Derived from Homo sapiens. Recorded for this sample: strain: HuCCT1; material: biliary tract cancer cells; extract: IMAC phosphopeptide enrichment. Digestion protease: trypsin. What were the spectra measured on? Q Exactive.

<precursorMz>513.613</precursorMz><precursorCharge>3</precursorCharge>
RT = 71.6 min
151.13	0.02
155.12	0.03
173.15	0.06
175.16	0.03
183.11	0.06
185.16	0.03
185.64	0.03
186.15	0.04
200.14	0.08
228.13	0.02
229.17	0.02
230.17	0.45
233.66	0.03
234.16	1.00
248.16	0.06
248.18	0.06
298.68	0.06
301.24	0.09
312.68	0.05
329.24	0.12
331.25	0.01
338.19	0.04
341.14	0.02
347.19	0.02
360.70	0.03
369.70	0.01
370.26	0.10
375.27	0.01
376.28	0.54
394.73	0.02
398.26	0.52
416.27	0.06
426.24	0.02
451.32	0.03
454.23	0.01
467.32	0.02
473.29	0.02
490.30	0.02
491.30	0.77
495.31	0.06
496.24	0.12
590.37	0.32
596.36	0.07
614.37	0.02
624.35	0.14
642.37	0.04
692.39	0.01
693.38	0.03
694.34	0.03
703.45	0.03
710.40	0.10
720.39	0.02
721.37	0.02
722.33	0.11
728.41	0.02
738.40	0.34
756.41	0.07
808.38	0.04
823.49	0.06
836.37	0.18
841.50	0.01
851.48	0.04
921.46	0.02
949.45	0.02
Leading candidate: (+229.16)-VS(+79.97)PENLVDK(+229.16)
Certainty: very strong, 99%
Explained intensity: 63%
From protein: Nuclear receptor corepressor 1 (NCOR1, O75376)
Taxon: Homo sapiens
Order not shown by the fragments: P3-E4
Fragment matches: [(376.28, "y1"), (491.30, "y2"), (590.37, "y3"), (703.45, "y4"), (329.24, "b1"), (496.24, "b2"), (722.33, "b4"), (836.37, "b5"), (949.45, "b6"), (473.29, "y2-H2O"), (398.26, "b2-H3PO4"), (495.31, "b3-H3PO4"), (624.35, "b4-H3PO4"), (738.40, "b5-H3PO4"), (851.48, "b6-H3PO4"), (301.24, "a1"), (694.34, "a4"), (808.38, "a5"), (921.46, "a6"), (200.14, "internal NL-CO"), (228.13, "internal NL"), (341.14, "internal PEN"), (454.23, "internal PENL"), (230.17, "tag ion")]